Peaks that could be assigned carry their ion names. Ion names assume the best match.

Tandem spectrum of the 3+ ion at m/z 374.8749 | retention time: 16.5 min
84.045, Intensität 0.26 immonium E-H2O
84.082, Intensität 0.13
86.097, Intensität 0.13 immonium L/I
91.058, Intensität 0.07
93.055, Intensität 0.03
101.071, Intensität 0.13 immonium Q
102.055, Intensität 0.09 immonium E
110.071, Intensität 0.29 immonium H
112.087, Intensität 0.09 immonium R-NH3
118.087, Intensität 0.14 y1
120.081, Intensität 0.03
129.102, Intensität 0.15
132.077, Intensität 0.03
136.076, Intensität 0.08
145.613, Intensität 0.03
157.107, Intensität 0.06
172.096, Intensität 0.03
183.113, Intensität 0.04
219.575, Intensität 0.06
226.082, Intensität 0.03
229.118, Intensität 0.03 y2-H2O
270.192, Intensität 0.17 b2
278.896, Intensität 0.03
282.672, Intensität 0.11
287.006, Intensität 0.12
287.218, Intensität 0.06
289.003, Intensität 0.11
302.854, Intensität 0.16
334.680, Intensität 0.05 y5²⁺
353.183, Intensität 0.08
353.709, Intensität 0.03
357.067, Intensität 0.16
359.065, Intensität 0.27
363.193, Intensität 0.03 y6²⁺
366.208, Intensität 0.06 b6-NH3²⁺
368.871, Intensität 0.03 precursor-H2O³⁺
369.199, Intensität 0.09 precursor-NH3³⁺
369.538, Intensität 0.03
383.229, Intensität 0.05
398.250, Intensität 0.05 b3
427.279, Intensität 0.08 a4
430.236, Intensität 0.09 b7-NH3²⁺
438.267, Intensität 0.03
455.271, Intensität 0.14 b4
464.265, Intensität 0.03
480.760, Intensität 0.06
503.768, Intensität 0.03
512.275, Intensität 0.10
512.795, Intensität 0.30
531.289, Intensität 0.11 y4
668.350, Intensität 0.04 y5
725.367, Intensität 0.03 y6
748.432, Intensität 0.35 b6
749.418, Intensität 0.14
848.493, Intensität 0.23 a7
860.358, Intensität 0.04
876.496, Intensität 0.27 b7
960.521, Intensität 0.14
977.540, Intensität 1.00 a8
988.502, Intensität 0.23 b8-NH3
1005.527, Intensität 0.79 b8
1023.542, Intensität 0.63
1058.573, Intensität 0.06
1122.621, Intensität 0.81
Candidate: RLQGHRQEV
Conf.: almost certain
Other possibilities: none in contention
PTMs: none
Molecular formula: C46H79N19O14
Share of listed intensity explained: 54%
Backbone bonds with an ion: 7 of 8
From protein: Fizzy-related protein homolog (FZR1, Q9UM11)
Residues: 308-316
Organism: Homo sapiens
Residues the ladder does not order: R1-L2

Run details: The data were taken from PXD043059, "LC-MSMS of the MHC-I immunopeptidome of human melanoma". The analysed material came from Homo sapiens. Experimental condition: extract: MHC class I immunoprecipitated peptides. Digestion protocol: none (no protease). Spectra were acquired on orbitrap.